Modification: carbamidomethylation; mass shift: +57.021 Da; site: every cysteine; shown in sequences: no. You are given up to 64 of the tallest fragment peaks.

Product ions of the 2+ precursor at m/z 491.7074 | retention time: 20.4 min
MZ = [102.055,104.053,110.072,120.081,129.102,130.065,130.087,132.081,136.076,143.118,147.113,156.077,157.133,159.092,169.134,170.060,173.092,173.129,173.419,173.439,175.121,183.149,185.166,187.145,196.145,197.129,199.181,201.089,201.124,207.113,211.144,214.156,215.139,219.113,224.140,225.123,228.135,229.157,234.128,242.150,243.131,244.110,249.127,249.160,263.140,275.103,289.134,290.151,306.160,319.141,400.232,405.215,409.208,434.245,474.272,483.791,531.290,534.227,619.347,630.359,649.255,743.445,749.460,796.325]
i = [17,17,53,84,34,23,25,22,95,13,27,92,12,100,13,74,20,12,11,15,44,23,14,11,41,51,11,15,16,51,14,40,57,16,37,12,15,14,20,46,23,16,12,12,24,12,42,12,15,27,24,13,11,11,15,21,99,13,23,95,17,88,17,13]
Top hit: WFDTNYH, probability 85% / something unlisted, probability 15%
Modified residues: none
Matched intensity: 26%
Cleavages seen: 5 of 6
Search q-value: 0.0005
Specificity: one end was not made by the enzyme
Residues the ladder does not order: T4-N5
Matched peaks: 159.092 (immonium W), 136.076 (immonium Y), 156.077 (y1), 120.081 (immonium F), 110.072 (immonium H), 319.141 (y2), 649.255 (y5), 306.160 (a2), 534.227 (y4), 796.325 (y6)

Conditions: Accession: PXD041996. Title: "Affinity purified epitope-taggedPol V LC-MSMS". Species of origin: Arabidopsis thaliana. Experimental condition: strain: T87 cell line; material: cultured cells; genotype: stably expressing 3xFLAG-10xHis-NRPE1 and GFP; extract: anti-FLAG affinity purified Pol V complex; medium: JPL3 medium. For digestion, trypsin was used. Acquisition details: instrument Q Exactive, fragmentation HCD.